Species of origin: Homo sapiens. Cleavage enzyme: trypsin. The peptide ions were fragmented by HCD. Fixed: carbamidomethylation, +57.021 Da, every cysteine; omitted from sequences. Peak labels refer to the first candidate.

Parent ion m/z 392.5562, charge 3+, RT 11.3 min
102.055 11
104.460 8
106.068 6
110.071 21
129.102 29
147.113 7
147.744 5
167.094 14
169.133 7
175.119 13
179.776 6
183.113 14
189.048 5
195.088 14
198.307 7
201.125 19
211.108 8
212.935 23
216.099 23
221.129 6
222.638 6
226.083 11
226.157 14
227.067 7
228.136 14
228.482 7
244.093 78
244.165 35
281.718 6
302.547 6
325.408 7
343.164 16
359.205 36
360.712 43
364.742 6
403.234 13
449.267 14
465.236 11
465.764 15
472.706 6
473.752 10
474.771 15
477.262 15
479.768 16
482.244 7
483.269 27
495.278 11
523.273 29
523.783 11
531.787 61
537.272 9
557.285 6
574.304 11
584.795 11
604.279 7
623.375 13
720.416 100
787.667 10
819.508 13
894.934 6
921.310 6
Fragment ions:
720.416  y6
531.787  y9^2
360.712  y6^2
244.165  y2
129.102  y1-H2O
523.273  y9-NH3^2
110.071  imm H
343.164  internal NEV
474.771  y8^2
465.764  y8-H2O^2
226.157  y2-H2O
228.136  b2
102.055  imm E
211.108  b2-NH3
147.113  y1
Proposed peptide: LNEVPKNHPK
Confidence: almost certain, 99%
Molecular formula: C52H86N16O15
Calculated monoisotopic mass: 1174.6459 Da
Precursor error: +0.8 ppm
Protein: Serine/threonine-protein kinase N2 (PKN2, Q16513)
Location: 279-288
Measured neutral mass: 1174.647 Da